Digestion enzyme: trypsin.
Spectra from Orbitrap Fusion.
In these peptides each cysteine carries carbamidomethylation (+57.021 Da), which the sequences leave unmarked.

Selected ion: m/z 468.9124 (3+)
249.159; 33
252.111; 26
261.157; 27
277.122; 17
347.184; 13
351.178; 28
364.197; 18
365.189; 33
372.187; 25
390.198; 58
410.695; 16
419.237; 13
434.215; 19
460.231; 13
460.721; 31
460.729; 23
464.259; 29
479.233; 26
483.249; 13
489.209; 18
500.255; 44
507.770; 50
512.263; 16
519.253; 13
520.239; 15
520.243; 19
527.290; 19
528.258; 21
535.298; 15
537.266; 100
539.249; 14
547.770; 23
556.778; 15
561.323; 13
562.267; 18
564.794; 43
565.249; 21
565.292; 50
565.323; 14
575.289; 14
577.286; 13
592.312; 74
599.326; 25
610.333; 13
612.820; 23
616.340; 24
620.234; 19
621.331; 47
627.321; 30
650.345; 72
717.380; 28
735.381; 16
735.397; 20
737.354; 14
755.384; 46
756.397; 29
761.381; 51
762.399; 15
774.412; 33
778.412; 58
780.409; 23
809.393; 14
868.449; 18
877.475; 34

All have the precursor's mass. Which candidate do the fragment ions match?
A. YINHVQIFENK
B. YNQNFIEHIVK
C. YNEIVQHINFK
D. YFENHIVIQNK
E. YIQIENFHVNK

(A)

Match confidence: near certain
What each peak is:
  249.159 a2+
  252.111 int(NH)
  261.157 y2+
  351.178 int(NHV)
  372.187 y3-H2O+
  390.198 y3+
  464.259 int(INHV)
  479.233 int(NHVQ)
  507.770 y8++
  519.253 y4-H2O+
  520.239 y4-NH3+
  528.258 b4+
  537.266 y4+
  564.794 y9++
  565.292 y9++ M+1
  599.326 a5+
  612.820 y10-NH3++
  621.331 y10++
  627.321 b5+
  650.345 y5+
  755.384 b6+
  761.381 y6-NH3+
  778.412 y6+
  877.475 y7+